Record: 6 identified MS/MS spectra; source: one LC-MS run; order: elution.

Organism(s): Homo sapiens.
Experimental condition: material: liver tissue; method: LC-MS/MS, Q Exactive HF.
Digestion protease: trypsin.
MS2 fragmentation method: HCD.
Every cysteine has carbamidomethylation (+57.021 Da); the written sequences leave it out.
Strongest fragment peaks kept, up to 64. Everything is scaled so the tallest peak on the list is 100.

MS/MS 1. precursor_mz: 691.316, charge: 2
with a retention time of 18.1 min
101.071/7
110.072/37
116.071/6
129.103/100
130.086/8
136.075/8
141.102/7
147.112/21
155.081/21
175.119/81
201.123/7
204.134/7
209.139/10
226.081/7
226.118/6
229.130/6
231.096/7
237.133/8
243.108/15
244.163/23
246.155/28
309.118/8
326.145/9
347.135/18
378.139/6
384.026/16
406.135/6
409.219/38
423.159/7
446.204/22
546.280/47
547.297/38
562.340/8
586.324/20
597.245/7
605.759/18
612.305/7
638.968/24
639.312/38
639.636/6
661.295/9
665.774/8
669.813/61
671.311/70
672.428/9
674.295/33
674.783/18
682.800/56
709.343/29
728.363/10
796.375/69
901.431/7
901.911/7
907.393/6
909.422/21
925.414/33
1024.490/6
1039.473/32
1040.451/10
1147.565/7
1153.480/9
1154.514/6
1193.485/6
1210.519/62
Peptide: (carb)-KGNNESYHYAR
Conf.: 99%
PTMs: carbamylation on the N-terminus
Peaks accounted for:
110.07 immonium H
136.08 immonium Y
175.12 y(1)
229.13 b(2)
246.16 y(2)
326.15 b(3)-NH3
409.22 y(3)
546.28 y(4)
597.25 y(10)-NH3^2
605.76 y(10)^2
682.80 parent-NH3^2
709.34 y(5)
796.38 y(6)
907.39 y(7)-H2O
925.41 y(7)
1039.47 y(8)
1153.48 y(9)
1193.49 y(10)-NH3
1210.52 y(10)

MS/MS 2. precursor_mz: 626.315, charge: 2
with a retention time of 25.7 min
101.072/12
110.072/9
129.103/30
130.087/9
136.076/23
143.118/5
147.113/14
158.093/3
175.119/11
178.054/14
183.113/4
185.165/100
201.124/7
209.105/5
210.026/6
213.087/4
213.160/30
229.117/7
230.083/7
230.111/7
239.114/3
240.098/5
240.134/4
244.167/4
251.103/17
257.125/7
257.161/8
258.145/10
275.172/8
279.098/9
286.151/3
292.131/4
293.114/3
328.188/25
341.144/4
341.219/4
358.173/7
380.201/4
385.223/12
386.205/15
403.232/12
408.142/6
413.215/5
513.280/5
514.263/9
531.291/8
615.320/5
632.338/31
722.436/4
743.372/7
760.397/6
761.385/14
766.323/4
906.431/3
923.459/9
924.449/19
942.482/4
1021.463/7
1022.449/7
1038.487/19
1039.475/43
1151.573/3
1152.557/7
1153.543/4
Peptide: VLDYQ(deam)TQQQK
Conf.: 99%
PTMs: deamidation on Q5
Peaks accounted for:
101.07 immonium Q
129.10 y(1)-H2O
130.09 y(1)-NH3
136.08 immonium Y
147.11 y(1)
185.17 a(2)
201.12 int(LD-CO)
213.16 b(2)
229.12 int(LD)
251.10 int(DY-CO)
257.13 int(QQ)
257.16 y(2)-H2O
258.15 y(2)-NH3
275.17 y(2)
279.10 int(DY)
293.11 int(YQ(deam))
328.19 b(3)
358.17 int(TQQ)
385.22 y(3)-H2O
386.21 y(3)-NH3
403.23 y(3)
408.14 int(DYQ(deam))
513.28 y(4)-H2O
514.26 y(4)-NH3
531.29 y(4)
632.34 y(5)
743.37 y(6)-H2O
761.39 y(6)
906.43 y(7)-H2O
924.45 y(7)
1021.46 y(8)-H2O
1022.45 y(8)-NH3
1039.48 y(8)
1152.56 y(9)

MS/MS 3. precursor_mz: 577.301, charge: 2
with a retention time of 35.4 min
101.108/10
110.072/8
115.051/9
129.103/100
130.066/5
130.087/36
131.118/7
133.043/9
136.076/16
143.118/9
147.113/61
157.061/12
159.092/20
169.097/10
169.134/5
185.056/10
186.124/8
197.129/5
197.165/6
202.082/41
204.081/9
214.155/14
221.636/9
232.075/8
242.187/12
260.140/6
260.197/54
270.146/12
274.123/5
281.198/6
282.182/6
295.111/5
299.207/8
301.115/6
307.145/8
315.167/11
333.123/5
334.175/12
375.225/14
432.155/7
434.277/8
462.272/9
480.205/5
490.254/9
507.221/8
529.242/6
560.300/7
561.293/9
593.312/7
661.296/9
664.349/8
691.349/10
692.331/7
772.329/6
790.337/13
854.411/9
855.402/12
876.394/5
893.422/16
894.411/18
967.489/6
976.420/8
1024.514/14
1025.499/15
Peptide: KGLYMAN(deam)DLK
Conf.: 99%
PTMs: deamidation on N7
Peaks accounted for:
101.11 a(1)
129.10 y(1)-H2O
130.09 y(1)-NH3
136.08 immonium Y
147.11 y(1)
169.10 b(2)-NH3
186.12 b(2)
242.19 y(2)-H2O
260.20 y(2)
281.20 b(3)-H2O
282.18 b(3)-NH3
299.21 b(3)
334.18 int(GLY)
375.23 y(3)
434.28 a(4)
462.27 b(4)
490.25 y(4)
561.29 y(5)
593.31 b(5)
664.35 b(6)
692.33 y(6)
855.40 y(7)
876.39 b(8)-H2O
894.41 b(8)
1025.50 y(9)

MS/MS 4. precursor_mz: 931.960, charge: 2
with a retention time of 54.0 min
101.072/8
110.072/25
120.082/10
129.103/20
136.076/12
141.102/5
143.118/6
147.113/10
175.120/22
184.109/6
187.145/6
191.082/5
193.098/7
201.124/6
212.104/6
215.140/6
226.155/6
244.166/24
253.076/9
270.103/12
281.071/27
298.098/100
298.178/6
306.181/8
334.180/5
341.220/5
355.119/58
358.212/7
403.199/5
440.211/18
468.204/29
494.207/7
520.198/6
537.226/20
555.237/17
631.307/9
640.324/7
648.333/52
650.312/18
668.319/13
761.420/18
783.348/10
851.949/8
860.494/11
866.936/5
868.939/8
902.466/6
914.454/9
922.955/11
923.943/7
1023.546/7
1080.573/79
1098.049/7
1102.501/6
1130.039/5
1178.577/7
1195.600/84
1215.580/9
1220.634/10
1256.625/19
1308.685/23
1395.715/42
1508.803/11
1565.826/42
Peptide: CHGLSIDGYVLPSSTTR
Conf.: 99%
PTMs: only the fixed ones
Peaks accounted for:
110.07 immonium H
136.08 immonium Y
175.12 y(1)
201.12 int(LS)
270.10 a(2)
298.10 b(2)
298.18 int(LPS)
355.12 b(3)
440.21 a(4)
468.20 b(4)
537.23 b(5)-H2O
555.24 b(5)
631.31 y(6)-NH3
640.32 a(6)
648.33 y(6)
650.31 b(6)-H2O
668.32 b(6)
761.42 y(7)
783.35 b(7)
851.95 y(16)^2
860.49 y(8)
922.96 parent-H2O^2
1023.55 y(9)
1080.57 y(10)
1102.50 b(10)
1178.58 y(11)-NH3
1195.60 y(11)
1215.58 b(11)
1308.69 y(12)
1395.72 y(13)
1508.80 y(14)
1565.83 y(15)

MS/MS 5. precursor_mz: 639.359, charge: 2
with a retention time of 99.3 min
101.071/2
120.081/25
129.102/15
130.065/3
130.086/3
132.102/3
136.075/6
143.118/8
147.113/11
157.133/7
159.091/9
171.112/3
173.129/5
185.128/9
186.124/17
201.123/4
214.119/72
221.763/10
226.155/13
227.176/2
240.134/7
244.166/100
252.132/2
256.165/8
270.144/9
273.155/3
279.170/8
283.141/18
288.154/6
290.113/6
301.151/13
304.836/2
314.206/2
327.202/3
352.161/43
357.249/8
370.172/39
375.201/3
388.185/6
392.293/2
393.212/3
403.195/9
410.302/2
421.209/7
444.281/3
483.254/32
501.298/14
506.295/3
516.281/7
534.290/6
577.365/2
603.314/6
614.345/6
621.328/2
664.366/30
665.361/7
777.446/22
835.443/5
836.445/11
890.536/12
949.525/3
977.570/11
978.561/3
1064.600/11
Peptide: (carb)-GLSSLLYGSIPK
Conf.: 99%
PTMs: carbamylation on the N-terminus
Peaks accounted for:
129.10 y(1)-H2O
130.09 y(1)-NH3
136.08 immonium Y
147.11 y(1)
173.13 int(LS-CO)
186.12 a(2)
201.12 int(LS)
214.12 b(2)
226.16 y(2)-H2O
227.18 int(LL)
244.17 y(2)
270.14 int(LSS-H2O)
273.16 a(3)
283.14 b(3)-H2O
288.15 int(LSS)
301.15 b(3)
314.21 int(SLL)
357.25 y(3)
370.17 b(4)-H2O
388.19 b(4)
421.21 int(LYGS)
444.28 y(4)
483.25 b(5)-H2O
501.30 y(5)
614.35 b(6)
664.37 y(6)
777.45 y(7)
890.54 y(8)
977.57 y(9)
1064.60 y(10)

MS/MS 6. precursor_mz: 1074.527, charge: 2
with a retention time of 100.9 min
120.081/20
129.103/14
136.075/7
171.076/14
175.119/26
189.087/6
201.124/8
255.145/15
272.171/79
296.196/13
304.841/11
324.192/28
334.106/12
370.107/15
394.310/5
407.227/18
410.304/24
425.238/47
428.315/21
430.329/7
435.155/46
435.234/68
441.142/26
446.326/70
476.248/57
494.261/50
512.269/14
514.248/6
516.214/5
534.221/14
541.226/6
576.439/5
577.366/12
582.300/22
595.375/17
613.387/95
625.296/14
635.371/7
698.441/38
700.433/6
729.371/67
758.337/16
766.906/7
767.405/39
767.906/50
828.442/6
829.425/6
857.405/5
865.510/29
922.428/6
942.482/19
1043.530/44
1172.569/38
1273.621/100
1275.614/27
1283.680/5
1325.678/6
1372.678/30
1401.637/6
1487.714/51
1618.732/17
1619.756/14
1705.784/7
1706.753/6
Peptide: QLVTSMDVTETNVFFYPR isolated at M+1
Conf.: 90%
PTMs: none
Peaks accounted for:
120.08 immonium F
136.08 immonium Y
171.08 int(TS-H2O)
175.12 y(1)
189.09 int(TS)
201.12 int(VT)
255.15 y(2)-NH3
272.17 y(2)
324.19 b(3)-NH3
334.11 int(SMD)
425.24 b(4)-NH3
435.16 int(TSMD)
435.23 y(3)
512.27 b(5)-NH3
582.30 y(4)
729.37 y(5)
758.34 b(7)-NH3
828.44 y(6)
857.41 b(8)-NH3
942.48 y(7)
1043.53 y(8)
1172.57 y(9)
1273.62 y(10)
1372.68 y(11)
1487.71 y(12)
1705.78 y(14)